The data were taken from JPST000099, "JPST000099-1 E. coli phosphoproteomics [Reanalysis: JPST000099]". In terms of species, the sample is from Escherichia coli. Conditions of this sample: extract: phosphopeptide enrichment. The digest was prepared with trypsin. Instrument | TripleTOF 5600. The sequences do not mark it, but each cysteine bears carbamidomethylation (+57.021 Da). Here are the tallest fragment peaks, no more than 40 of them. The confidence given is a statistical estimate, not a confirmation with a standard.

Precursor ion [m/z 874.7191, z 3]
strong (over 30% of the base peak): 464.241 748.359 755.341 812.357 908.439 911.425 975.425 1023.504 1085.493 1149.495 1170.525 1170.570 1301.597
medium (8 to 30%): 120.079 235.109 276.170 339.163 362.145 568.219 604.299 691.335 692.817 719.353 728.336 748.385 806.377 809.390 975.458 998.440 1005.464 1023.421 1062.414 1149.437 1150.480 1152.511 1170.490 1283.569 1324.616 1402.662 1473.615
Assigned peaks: y9 = 975.425 | y8 = 812.357 | b11 = 1301.597 | y8-CH4SO = 748.359 | b10 = 1170.525 | y11 = 1149.495 | y7 = 755.341 | y4 = 464.241 | y9-CH4SO = 911.425 | b8 = 908.439 | y11-CH4SO = 1085.493 | b7 = 809.390 | b12-H2O++ = 692.817 | b9-H2O = 1005.464 | b10-H2O = 1152.511 | imm(F) = 120.079 | b3-H2O = 339.163 | b13-H2O++ = 728.336 | b11-H2O = 1283.569 | y2 = 276.170 | b12 = 1402.662
Potential peptides:
1. EVQVSHEVDFMTASSYGSGM(ox)STTR, probable, 90%
Formula: C108H168N30O42S2 | Calculated monoisotopic mass: 2621.1374 Da | Precursor mass error: -0.7 ppm | Source protein: Hypoxanthine phosphoribosyltransferase (hpt, P0A9M2) | Protein positions: 55-78 | Taxon: Escherichia coli